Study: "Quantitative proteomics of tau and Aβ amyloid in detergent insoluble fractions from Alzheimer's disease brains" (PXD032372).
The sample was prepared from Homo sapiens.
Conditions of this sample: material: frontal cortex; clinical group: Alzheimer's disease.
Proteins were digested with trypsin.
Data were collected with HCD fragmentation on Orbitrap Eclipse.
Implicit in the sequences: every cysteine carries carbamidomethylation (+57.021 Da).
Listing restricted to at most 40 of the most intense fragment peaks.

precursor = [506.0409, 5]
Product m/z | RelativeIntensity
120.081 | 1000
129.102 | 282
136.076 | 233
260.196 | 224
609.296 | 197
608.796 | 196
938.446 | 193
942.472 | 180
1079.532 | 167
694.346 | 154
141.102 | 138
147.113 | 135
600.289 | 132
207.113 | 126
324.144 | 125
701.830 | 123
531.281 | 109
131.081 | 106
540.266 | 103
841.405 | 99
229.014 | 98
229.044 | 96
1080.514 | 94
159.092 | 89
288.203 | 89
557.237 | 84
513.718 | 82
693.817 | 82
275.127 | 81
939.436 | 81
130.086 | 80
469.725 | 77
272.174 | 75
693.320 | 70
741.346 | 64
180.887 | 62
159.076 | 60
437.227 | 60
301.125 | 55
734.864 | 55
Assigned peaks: 147.113 is y_1, 260.196 is y_2, 841.405 is y_7, 938.446 is y_8, 469.725 is y_8^2+, 734.864 is y_13^2+, 129.102 is y_1-H2O, 130.086 is y_1-NH3, 207.113 is a_2, 131.081 is SA-CO internal, 159.076 is SA internal, 120.081 is F immonium, 136.076 is Y immonium
Candidate sequences:
- FSADYHSHLDSLSKPSEYSDLK, probability 0.60